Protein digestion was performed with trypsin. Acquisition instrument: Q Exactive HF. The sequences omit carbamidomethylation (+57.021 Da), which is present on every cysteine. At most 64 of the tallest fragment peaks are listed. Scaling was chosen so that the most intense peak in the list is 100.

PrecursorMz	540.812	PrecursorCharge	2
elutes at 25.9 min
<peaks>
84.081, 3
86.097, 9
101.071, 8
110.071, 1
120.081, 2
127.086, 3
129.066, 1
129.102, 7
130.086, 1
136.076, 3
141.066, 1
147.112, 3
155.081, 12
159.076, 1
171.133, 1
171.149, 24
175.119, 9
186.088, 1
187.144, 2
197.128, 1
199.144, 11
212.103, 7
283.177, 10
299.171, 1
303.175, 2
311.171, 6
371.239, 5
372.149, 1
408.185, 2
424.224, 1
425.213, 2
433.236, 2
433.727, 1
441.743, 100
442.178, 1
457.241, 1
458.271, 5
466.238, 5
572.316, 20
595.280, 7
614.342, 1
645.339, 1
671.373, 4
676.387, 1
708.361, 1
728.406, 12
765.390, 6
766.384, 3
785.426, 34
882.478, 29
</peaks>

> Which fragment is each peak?
y1 +R 175.119; y3 +PV 371.239; y4 +S 458.271; y5 +N 572.316; y7 +GV 728.406; y8 +G 785.426; y9 +P 882.478; y9 2+ 441.743; b2 +VV 199.144; a2 171.149; PG-CO internal 127.086; PG internal 155.081; VP internal 197.128; PGG internal 212.103; VPGG internal 311.171; PGGVN internal 425.213

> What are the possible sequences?
VVPGGVNSPVR
Conf.: 0.99

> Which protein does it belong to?
Glutamate-1-semialdehyde 2,1-aminomutase (hemL, Q0RS03), residues 22 to 32.

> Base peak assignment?
mz=441.743; ion=y9 2+; description=the last 9 residues (PGGVNSPVR), charge 2+

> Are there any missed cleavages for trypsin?
Zero.

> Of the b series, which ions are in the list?
b2.